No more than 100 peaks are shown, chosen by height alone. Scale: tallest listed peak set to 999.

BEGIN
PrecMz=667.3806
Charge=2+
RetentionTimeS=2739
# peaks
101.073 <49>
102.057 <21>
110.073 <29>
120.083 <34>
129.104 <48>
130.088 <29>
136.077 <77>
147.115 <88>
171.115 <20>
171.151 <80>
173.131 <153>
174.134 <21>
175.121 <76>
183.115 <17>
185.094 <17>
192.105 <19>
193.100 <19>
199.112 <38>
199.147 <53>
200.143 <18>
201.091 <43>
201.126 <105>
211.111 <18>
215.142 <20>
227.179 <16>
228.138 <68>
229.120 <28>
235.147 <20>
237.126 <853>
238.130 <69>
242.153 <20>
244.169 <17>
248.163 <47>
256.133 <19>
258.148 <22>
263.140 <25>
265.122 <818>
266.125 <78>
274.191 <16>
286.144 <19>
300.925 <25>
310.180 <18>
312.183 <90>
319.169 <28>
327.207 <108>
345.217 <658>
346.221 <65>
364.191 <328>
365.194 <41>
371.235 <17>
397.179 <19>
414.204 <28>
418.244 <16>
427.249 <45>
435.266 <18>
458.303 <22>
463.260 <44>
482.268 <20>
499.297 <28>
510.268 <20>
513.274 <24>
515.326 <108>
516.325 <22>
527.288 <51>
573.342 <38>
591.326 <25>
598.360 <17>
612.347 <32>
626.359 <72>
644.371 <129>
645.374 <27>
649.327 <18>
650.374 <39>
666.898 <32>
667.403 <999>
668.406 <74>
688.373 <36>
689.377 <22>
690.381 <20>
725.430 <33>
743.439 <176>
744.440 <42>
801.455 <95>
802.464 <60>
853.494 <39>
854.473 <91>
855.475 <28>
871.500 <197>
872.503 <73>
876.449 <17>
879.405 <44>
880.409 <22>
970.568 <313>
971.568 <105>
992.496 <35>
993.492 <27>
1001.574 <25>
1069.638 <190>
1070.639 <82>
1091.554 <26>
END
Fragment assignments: 101.073 imm. Q; 102.057 imm. E; 129.104 y(1)-H2O; 130.088 y(1)-NH3; 136.077 imm. Y; 147.115 y(1); 171.115 internal GI; 171.151 internal VV-CO; 199.112 internal PT; 199.147 internal VV; 200.143 internal VQ-CO; 201.126 internal VE-CO; 211.111 internal VE-H2O; 228.138 internal VQ; 229.120 internal VE; 235.147 internal YV-CO; 237.126 a(2); 238.130 a(2) isotope; 248.163 y(2); 263.140 internal YV; 265.122 b(2); 266.125 b(2) isotope; 286.144 internal VEG; 327.207 y(3)-H2O; 345.217 y(3); 346.221 y(3) isotope; 364.191 b(3); 365.194 b(3) isotope; 414.204 internal QVEG; 427.249 y(8)-H2O 2+; 435.266 a(4); 458.303 y(4); 463.260 b(4); 515.326 y(5); 516.325 y(5) isotope; 591.326 b(5); 626.359 y(6)-H2O; 644.371 y(6); 645.374 y(6) isotope; 725.430 y(7)-H2O; 743.439 y(7); 744.440 y(7) isotope; 853.494 y(8)-H2O; 854.473 y(8)-NH3; 855.475 y(8)-NH3 isotope; 871.500 y(8); 872.503 y(8) isotope; 876.449 b(8); 970.568 y(9); 971.568 y(9) isotope; 1069.638 y(10); 1070.639 y(10) isotope
First choice: TYVVQVEGIPTK [high]
PTMs: none | Intensity explained: 69% | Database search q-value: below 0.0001 | From protein: Pseudouridine synthase (C122C_0678, A0A9Q3SY12) | Protein positions: 69-80 | Observed mass: 1332.747 Da | Stretches of unproven order: T1-Y2

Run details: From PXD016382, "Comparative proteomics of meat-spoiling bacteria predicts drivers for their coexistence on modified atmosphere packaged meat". Conditions of this sample: material: bacterial cells; medium: meat simulation medium; time: exponential growth phase. The proteins underwent trypsin digestion. Fragmentation was carried out by HCD, with Q Exactive HF-X as the instrument.